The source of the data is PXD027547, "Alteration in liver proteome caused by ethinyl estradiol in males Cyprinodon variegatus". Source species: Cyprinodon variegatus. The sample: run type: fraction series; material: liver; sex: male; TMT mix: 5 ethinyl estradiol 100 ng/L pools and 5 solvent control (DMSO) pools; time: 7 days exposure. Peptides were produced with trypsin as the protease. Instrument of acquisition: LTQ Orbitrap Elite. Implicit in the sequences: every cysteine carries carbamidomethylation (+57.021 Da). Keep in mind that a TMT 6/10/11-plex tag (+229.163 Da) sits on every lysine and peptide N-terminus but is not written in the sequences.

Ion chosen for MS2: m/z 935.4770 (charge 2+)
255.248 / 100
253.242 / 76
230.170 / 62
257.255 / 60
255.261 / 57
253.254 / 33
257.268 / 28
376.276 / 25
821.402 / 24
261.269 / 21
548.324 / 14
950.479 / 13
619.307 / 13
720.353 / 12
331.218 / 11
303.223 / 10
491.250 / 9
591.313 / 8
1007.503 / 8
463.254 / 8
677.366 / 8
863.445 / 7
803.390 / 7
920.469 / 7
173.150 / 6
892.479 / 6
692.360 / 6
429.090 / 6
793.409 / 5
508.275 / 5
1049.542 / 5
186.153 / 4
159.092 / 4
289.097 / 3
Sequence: TCQTTVSWEGDK - almost certain, 99%
Modified residues: only the fixed ones
Elemental formula: C74[13C]8H130N18[15N]2O27S
Precursor error: +2.7 ppm
Bonds covered: 10 of 11
From protein: Cellular retinoic acid-binding protein 1 (A0A3Q2C6M3)
Position in protein: 85-96
Protein's organism: Cyprinodon variegatus
Precursor neutral mass: 1868.939 Da
Residues whose order the peaks leave open: G10-D11
Ion assignments: cleaved tag at 230.170, y1 at 376.276, b5 at 821.402, y3 at 548.324, y6 at 950.479, b3 at 619.307, b4 at 720.353, b1 at 331.218, a1 at 303.223, b2 at 491.250, a3 at 591.313, b7 at 1007.503, a2 at 463.254, y4 at 677.366, y5 at 863.445, b5-H2O at 803.390, b6 at 920.469, a6 at 892.479, a4 at 692.360, a5 at 793.409, y7 at 1049.542, imm. W at 159.092